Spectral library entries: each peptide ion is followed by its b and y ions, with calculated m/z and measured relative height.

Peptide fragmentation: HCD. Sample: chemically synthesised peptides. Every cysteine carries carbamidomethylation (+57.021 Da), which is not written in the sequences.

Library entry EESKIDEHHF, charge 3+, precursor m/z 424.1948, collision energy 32
166.086  73 y1
220.606  12 y3 2+
285.127  19 y4 2+
303.145  100 y2
342.640  11 y5 2+
399.182  15 y6 2+
440.204  34 y3
463.230  19 y7 2+
506.746  28 y8 2+
553.249  12 b9 2+
569.247  15 y4
684.274  65 y5
797.358  47 y6

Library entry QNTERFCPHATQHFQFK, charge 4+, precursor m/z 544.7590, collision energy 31
147.113  85 y1
243.109  7 b2
285.158  5 y4 2+
294.181  65 y2
353.687  33 y5 2+
414.212  22 y10 3+
422.240  29 y3
503.759  33 y8 2+
568.612  11 y13 3+
569.308  100 y4
572.288  31 y9 2+
585.599  33 b14 3+
611.627  24 y14 3+
620.815  56 y10 2+
645.309  67 y15 3+
671.802  24 b11 2+
677.308  18 b16 3+
683.323  73 y16 3+
700.830  9 y11 2+
706.367  40 y5
735.831  7 b12 2+
935.473  24 y7
1006.510  18 y8

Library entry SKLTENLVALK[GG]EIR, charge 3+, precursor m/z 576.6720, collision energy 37
175.119  13 y1
216.134  7 b2
288.203  18 y2
329.218  4 b3
330.195  2 y4 2+
337.179  4 b6 2+
386.737  5 y5 2+
393.721  2 b7 2+
417.246  15 y3
422.256  3 y6 2+
430.266  2 b4
443.256  1 b8 2+
559.309  5 b5
659.383  34 y4
673.352  20 b6
772.468  35 y5
786.436  21 b7
843.505  100 y6
885.504  4 b8
942.573  26 y7
956.541  3 b9
1055.657  4 y8
1169.700  3 y9

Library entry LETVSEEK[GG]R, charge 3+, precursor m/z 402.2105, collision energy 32
175.119  24 y1
243.134  24 b2
344.182  8 b3
381.691  5 y5 2+
417.257  21 y2
546.299  35 y3
675.342  22 y4
762.374  100 y5
861.442  9 y6

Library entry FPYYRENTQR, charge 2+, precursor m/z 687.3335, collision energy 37
175.119  100 y1
245.128  41 b2
303.178  12 y2
402.210  4 y6 2+
404.225  11 y3
408.192  8 b3
483.741  11 y7 2+
518.268  31 y4
536.248  3 b8 2+
565.273  11 y8 2+
571.255  4 b4
613.799  44 y9 2+
647.311  45 y5
727.356  11 b5
856.399  7 b6
966.475  2 y7
970.442  6 b7
1071.489  9 b8
1129.538  5 y8
1199.548  15 b9

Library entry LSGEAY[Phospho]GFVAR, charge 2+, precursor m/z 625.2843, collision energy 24
175.119  12 y1
201.123  43 b2
246.156  22 y2
258.145  6 b3
345.224  18 y3
387.187  26 b4
432.194  31 y7 2+
458.225  10 b5
492.293  7 y4
496.716  14 y8 2+
525.226  88 y9 2+
549.314  52 y5
568.742  98 y10 2+
701.254  11 b6
792.344  65 y6
863.381  100 y7
905.344  4 b8
992.424  8 y8
1004.412  5 b9
1049.445  78 y9
1075.450  3 b10
1136.477  31 y10

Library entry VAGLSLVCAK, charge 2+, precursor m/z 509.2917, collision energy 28
147.113  3 y1
171.113  63 b2
218.150  4 y2
228.134  51 b3
339.186  2 y6 2+
341.218  7 b4
378.181  27 y3
395.728  3 y7 2+
428.250  2 b5
459.758  3 y9 2+
477.249  25 y4
541.334  2 b6
590.333  20 y5
677.365  95 y6
790.449  10 y7
847.471  100 y8
918.508  40 y9

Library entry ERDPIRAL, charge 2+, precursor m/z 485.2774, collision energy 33
132.102  32 y1
203.139  5 y2
286.151  11 b2
359.240  11 y3
384.212  21 b6 2+
401.178  79 b3
419.730  11 b7 2+
420.756  47 y7 2+
569.377  100 y5
611.315  11 b5
684.404  21 y6

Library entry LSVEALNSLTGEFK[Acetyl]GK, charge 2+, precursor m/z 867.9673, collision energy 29
147.113  12 y1
201.123  12 b2
204.134  29 y2
374.240  29 y3
429.234  8 b4
500.271  21 b5
521.308  27 y4
707.372  45 y6
808.420  56 y7
921.504  30 y8
1008.536  40 y9
1122.579  100 y10
1235.663  47 y11
1306.700  31 y12
1435.743  24 y13

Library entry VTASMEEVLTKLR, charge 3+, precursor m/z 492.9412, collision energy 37
175.119  66 y1
201.123  37 b2
288.203  16 y2
315.719  6 y5 2+
365.253  6 y6 2+
416.298  21 y3
429.774  7 y7 2+
494.295  12 y8 2+
517.346  69 y4
559.816  13 y9 2+
603.332  20 y10 2+
630.430  100 y5
638.850  6 y11 2+
729.498  67 y6
858.541  81 y7
987.583  75 y8
1118.624  22 y9
1205.656  21 y10

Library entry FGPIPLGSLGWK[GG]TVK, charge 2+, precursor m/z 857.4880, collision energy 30
147.113  2 y1
205.097  2 b2
246.181  1 y2
302.150  35 b3
347.229  3 y3
415.234  13 b4
512.287  3 b5
589.367  7 y4
625.371  3 b6
650.375  38 y11 2+
682.392  1 b7
755.443  3 y13 2+
775.446  3 y5
783.954  1 y14 2+
832.468  10 y6
945.552  5 y7
1032.584  6 y8
1089.605  19 y9
1125.609  1 b11
1202.689  6 y10
1299.742  100 y11
1412.826  2 y12

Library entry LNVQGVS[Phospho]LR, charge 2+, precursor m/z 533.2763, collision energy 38
175.119  18 y1
228.134  100 b2
288.203  16 y2
327.203  13 b3
455.201  3 y3
611.291  10 y5
838.418  5 y7
952.461  1 y8

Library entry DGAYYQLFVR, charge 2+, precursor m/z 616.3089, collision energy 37
173.056  53 b2
175.119  30 y1
244.093  42 b3
274.187  10 y2
407.156  9 b4
421.256  20 y3
534.340  32 y4
662.398  51 y5
825.462  100 y6
988.525  45 y7
1059.562  5 y8
1116.584  4 y9

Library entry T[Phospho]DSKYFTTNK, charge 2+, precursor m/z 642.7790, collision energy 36
147.113  48 y1
261.156  55 y2
362.203  36 y3
451.243  7 y7 2+
463.251  45 y4
494.759  14 y8 2+
610.320  53 y5
773.383  100 y6
901.478  28 y7
988.510  16 y8
1103.537  6 y9